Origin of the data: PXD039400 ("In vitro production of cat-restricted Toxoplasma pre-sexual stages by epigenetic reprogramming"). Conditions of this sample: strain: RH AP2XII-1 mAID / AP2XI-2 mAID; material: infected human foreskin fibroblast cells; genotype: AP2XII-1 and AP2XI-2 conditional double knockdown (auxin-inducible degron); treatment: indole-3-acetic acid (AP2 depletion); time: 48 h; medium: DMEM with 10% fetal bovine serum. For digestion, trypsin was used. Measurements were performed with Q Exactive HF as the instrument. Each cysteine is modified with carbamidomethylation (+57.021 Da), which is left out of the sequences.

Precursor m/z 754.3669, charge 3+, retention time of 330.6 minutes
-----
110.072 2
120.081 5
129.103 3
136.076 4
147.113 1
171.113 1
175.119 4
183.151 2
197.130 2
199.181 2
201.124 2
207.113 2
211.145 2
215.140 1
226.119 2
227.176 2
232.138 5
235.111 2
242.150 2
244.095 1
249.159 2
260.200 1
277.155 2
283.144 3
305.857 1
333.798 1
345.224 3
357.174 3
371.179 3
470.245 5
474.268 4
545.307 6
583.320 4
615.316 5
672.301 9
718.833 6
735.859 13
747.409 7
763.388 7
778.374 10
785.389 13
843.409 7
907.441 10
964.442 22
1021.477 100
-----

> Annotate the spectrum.
1021.48 -> y10, 964.44 -> y9, 785.39 -> b7, 907.44 -> y8, 672.30 -> b6, 763.39 -> y6, 545.31 -> y5, 470.25 -> int(PLCV), 232.14 -> y2, 474.27 -> y4, 175.12 -> y1, 345.22 -> y3, 357.17 -> int(LQD), 242.15 -> int(LQ), 211.15 -> int(PL), 227.18 -> int(LL), 183.15 -> int(PL-CO), 199.18 -> int(LL-CO), 244.10 -> int(QD), 171.11 -> int(LG)

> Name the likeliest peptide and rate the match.
SDPLCVLLQDVGGGSW(+31.99)AELGR (strong, 90%)

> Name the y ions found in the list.
y1, y2, y3, y4, y5, y6, y8, y9 and y10.